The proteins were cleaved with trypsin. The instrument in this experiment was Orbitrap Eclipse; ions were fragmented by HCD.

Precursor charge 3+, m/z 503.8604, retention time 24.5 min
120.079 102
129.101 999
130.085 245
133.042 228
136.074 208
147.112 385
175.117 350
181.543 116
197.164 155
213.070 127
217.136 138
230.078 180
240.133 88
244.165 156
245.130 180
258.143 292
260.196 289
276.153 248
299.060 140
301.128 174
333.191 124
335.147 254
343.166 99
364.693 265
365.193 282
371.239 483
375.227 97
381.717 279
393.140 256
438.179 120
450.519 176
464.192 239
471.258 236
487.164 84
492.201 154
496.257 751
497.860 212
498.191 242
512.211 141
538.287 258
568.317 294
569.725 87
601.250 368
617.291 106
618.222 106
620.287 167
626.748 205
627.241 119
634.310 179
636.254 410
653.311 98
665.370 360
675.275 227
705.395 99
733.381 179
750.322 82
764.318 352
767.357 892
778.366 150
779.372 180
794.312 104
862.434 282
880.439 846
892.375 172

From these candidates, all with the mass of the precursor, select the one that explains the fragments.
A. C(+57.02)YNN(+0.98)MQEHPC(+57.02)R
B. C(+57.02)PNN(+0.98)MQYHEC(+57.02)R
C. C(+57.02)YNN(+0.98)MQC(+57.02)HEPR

B.

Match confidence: fairly confident, 95%
Fragment matches:
mz,ion
133.04,a_1
136.07,Imm-Y
175.12,y_1
301.13,y_4^2
335.15,y_2
438.18,y_6-NH3^2
450.52,y_10^3
464.19,y_3
487.16,b_4
497.86,parent-H2O^3
498.19,parent-NH3^3
512.21,y_7^2
569.73,y_8^2
601.25,y_4
618.22,y_9-NH3^2
626.75,y_9^2
675.28,y_10^2
764.32,y_5
892.38,y_6